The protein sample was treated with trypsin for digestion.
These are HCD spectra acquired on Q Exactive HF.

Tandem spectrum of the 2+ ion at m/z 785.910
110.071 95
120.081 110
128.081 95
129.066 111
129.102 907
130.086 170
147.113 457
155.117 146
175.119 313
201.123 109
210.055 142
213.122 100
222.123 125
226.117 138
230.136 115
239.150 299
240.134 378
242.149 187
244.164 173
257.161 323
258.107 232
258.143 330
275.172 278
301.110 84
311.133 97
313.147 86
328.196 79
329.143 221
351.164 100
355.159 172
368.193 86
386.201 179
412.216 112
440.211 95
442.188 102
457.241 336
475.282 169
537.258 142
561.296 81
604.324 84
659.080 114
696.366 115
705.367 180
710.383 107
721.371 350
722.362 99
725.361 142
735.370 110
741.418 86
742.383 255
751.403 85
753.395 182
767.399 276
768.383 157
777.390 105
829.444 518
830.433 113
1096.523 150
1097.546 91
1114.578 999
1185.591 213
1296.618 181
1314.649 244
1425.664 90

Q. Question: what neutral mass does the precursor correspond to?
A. The expression (m/z − 1.00728) × 2 evaluates to 1569.805 Da.

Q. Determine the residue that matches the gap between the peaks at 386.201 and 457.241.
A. Observed 71.040, residue mass 71.037, matched to alanine (A).

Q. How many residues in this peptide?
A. Peptide length = 14 residues.

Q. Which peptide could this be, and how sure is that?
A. KQEAPSTPQESIQK
Assignment confidence: 99%

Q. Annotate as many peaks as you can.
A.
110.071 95 ?
120.081 110 ?
128.081 95 ?
129.066 111 ?
129.102 907 y1-18
130.086 170 y1-17
147.113 457 y1
155.117 146 ?
175.119 313 ?
201.123 109 int(SI)
210.055 142 ?
213.122 100 ?
222.123 125 ?
226.117 138 int(PQ)
230.136 115 ?
239.150 299 b2-18
240.134 378 b2-17
242.149 187 int(IQ)
244.164 173 ?
257.161 323 b2
258.107 232 int(QE)
258.143 330 y2-17
275.172 278 y2
301.110 84 ?
311.133 97 int(QEA-18)
313.147 86 ?
328.196 79 ?
329.143 221 int(QEA)
351.164 100 ?
355.159 172 int(PQE)
368.193 86 b3-18
386.201 179 b3
412.216 112 ?
440.211 95 b4-17
442.188 102 ?
457.241 336 b4
475.282 169 y4
537.258 142 b5-17
561.296 81 ?
604.324 84 y5
659.080 114 ?
696.366 115 ?
705.367 180 ?
710.383 107 ?
721.371 350 ?
722.362 99 ?
725.361 142 ?
735.370 110 ?
741.418 86 ?
742.383 255 b7
751.403 85 ?
753.395 182 ?
767.399 276 ?
768.383 157 ?
777.390 105 precursor-17^2+
829.444 518 y7
830.433 113 ?
1096.523 150 b10
1097.546 91 y10-17
1114.578 999 y10
1185.591 213 y11
1296.618 181 b12
1314.649 244 y12
1425.664 90 y13-17

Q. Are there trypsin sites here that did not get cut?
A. It contains 1, located after K1.

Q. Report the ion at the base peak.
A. Assignment for m/z 1114.578: y10, i.e. the last 10 residues (PSTPQESIQK), charge 1+.

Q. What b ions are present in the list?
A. b2, b3, b4, b7, b10 and b12.

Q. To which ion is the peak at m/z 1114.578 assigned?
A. The peak at m/z 1114.578 is assigned to y10, which represents the last 10 residues (PSTPQESIQK), charge 1+.